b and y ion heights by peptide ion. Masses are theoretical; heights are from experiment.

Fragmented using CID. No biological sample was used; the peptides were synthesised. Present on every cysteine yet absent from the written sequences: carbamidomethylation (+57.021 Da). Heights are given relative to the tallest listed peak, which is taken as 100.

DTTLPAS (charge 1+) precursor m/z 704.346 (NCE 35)
274.140 100.0 "y3"
318.130 9.0 "b3"
387.224 6.0 "y4"
431.214 38.0 "b4"
488.271 2.0 "y5"
528.266 10.0 "b5"
589.319 4.0 "y6"
599.304 17.0 "b6"

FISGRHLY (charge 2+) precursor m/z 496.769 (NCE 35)
182.081 44.2 "y1"
261.160 17.3 "b2"
281.161 5.8 "b5^2+"
295.165 13.5 "y2"
323.177 3.8 "y5^2+"
348.192 3.8 "b3"
349.690 9.6 "b6^2+"
366.693 13.5 "y6^2+"
405.213 26.9 "b4"
406.232 100.0 "b7^2+"
423.235 13.5 "y7^2+"
432.224 9.6 "y3"
561.314 3.8 "b5"
645.347 7.7 "y5"
698.373 19.2 "b6"
732.379 76.9 "y6"
811.457 48.1 "b7"
845.463 1.9 "y7"

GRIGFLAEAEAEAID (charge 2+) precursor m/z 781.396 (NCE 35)
247.129 3.0 "y2"
318.166 2.0 "y3"
327.214 1.0 "b3"
447.209 2.0 "y4"
458.256 2.0 "b9^2+"
518.246 6.0 "y5"
522.777 2.0 "b10^2+"
531.304 2.0 "b5"
558.296 5.0 "b11^2+"
622.817 19.0 "b12^2+"
644.388 14.0 "b6"
647.288 9.0 "y6"
658.336 100.0 "b13^2+"
714.878 86.0 "b14^2+"
715.425 50.0 "b7"
718.325 6.0 "y7"
752.886 56.0 "y14^2+"
844.468 9.0 "b8"
847.368 3.0 "y8"
915.505 7.0 "b9"
918.405 4.0 "y9"
1031.489 2.0 "y10"
1044.547 9.0 "b10"
1115.584 8.0 "b11"
1244.627 11.0 "b12"
1315.664 16.0 "b13"

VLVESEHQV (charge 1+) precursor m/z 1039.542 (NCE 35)
383.204 12.0 "y3"
512.246 1.0 "y4"
599.278 11.0 "y5"
657.345 5.0 "b6"
728.321 10.0 "y6"
794.404 43.0 "b7"
827.389 7.0 "y7"
922.463 100.0 "b8"
940.473 8.0 "y8"

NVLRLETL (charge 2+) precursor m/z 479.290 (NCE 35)
214.119 29.0 "b2"
233.150 28.0 "y2"
242.156 2.0 "b4^2+"
298.698 1.0 "b5^2+"
316.192 1.0 "y5^2+"
327.203 8.0 "b3"
362.192 3.0 "y3"
363.219 2.0 "b6^2+"
413.743 24.0 "b7^2+"
422.269 8.0 "y7^2+"
596.388 6.0 "b5"
631.377 14.0 "y5"
725.430 40.0 "b6"
744.461 100.0 "y6"
826.478 18.0 "b7"
843.530 1.0 "y7"

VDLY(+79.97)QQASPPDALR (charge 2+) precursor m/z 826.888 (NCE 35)
288.203 1.0 "y2"
359.240 4.0 "y3"
474.267 1.0 "y4"
477.754 1.0 "y9^2+"
541.783 1.0 "y10^2+"
571.216 9.0 "b4"
663.298 2.0 "y11^2+"
668.373 100.0 "y6"
699.275 5.0 "b5"
719.840 10.0 "y12^2+"
755.405 38.0 "y7"
777.353 8.0 "y13^2+"
898.371 19.0 "b7"
954.500 7.0 "y9"
985.403 30.0 "b8"
1082.559 8.0 "y10"
1294.535 3.0 "b11"
1325.589 2.0 "y11"
1365.572 2.0 "b12"
1478.656 4.0 "b13"

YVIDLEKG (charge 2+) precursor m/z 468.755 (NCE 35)
204.134 2.0 "y2"
263.139 39.0 "b2"
333.177 2.0 "y3"
337.690 2.0 "y6^2+"
376.223 5.0 "b3"
431.239 5.0 "b7^2+"
446.261 6.0 "y4"
491.250 3.0 "b4"
561.288 15.0 "y5"
604.334 2.0 "b5"
674.372 100.0 "y6"
733.377 5.0 "b6"
773.440 2.0 "y7"

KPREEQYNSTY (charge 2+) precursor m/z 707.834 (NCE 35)
226.155 2.0 "b2"
283.129 8.0 "y2"
370.161 3.0 "y3"
382.256 2.0 "b3"
384.704 2.0 "b6^2+"
466.235 8.0 "b7^2+"
484.204 3.0 "y4"
511.299 6.0 "b4"
523.257 32.0 "b8^2+"
566.773 39.0 "b9^2+"
595.260 9.0 "y9^2+"
617.297 100.0 "b10^2+"
640.341 21.0 "b5"
643.786 8.0 "y10^2+"
647.267 4.0 "y5"
768.400 20.0 "b6"
775.326 5.0 "y6"
904.368 2.0 "y7"
931.463 25.0 "b7"
1033.411 2.0 "y8"
1045.506 20.0 "b8"
1132.538 6.0 "b9"
1189.512 6.0 "y9"
1233.586 1.0 "b10"
1286.565 10.0 "y10"

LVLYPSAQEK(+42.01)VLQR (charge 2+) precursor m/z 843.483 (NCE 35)
303.178 4.0 "y2"
326.244 8.0 "b3"
416.262 6.0 "y3"
489.307 9.0 "b4"
515.330 4.0 "y4"
586.360 1.0 "b5"
599.333 38.0 "y10^2+"
680.865 40.0 "y11^2+"
685.436 4.0 "y5"
737.407 17.0 "y12^2+"
744.429 2.0 "b7"
814.478 4.0 "y6"
872.488 1.0 "b8"
942.537 6.0 "y7"
1001.530 2.0 "b9"
1013.574 3.0 "y8"
1100.606 5.0 "y9"
1171.636 3.0 "b10"
1197.659 100.0 "y10"
1270.704 6.0 "b11"
1360.722 7.0 "y11"
1383.788 3.0 "b12"
1473.806 2.0 "y12"
1511.847 2.0 "b13"

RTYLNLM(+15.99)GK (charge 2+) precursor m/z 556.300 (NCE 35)
204.134 48.2 "y2"
258.156 3.6 "b2"
324.677 3.6 "b5^2+"
351.170 30.1 "y3"
381.219 9.6 "b6^2+"
421.219 15.7 "b3"
427.726 4.8 "y7^2+"
454.737 4.8 "b7^2+"
464.254 19.3 "y4"
478.250 6.0 "y8^2+"
483.247 25.3 "b8^2+"
534.303 57.8 "b4"
578.297 16.9 "y5"
648.346 68.7 "b5"
691.381 7.2 "y6"
761.430 96.4 "b6"
854.444 10.8 "y7"
908.466 100.0 "b7"
955.492 12.0 "y8"
965.487 30.1 "b8"

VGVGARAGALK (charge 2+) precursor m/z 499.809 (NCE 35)
147.113 8.0 "y1"
157.097 3.0 "b2"
256.166 3.0 "b3"
260.197 9.0 "y2"
306.185 2.0 "b7^2+"
313.187 2.0 "b4"
331.234 3.0 "y3"
334.696 2.0 "b8^2+"
343.719 3.0 "y7^2+"
370.214 4.0 "b9^2+"
372.230 25.0 "y8^2+"
384.224 4.0 "b5"
388.255 4.0 "y4"
421.764 57.0 "y9^2+"
426.756 8.0 "b10^2+"
450.275 56.0 "y10^2+"
459.293 16.0 "y5"
540.325 10.0 "b6"
611.362 8.0 "b7"
615.394 12.0 "y6"
668.384 10.0 "b8"
686.431 9.0 "y7"
739.421 36.0 "b9"
743.452 44.0 "y8"
842.521 9.0 "y9"
852.505 100.0 "b10"
899.542 10.0 "y10"

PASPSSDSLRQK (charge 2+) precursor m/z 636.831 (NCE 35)
256.129 13.3 "b3"
431.272 4.4 "y3"
460.743 6.7 "y8^2+"
509.270 40.0 "y9^2+"
544.357 17.8 "y4"
552.786 100.0 "y10^2+"
563.778 8.9 "b11^2+"
588.304 17.8 "y11^2+"
631.389 17.8 "y5"
642.273 2.2 "b7"
746.416 6.7 "y6"
833.448 6.7 "y7"
920.480 6.7 "y8"
998.490 4.4 "b10"
1017.532 46.7 "y9"
1104.564 11.1 "y10"
1126.549 2.2 "b11"

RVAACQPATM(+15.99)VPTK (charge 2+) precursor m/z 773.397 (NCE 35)
327.214 13.3 "b3"
345.213 80.0 "y3"
444.282 13.3 "y4"
686.340 40.0 "b6"
692.365 6.7 "y6"
854.430 13.3 "b8"
860.455 20.0 "y8"
955.478 13.3 "b9"
1102.513 13.3 "b10"
1201.582 100.0 "b11"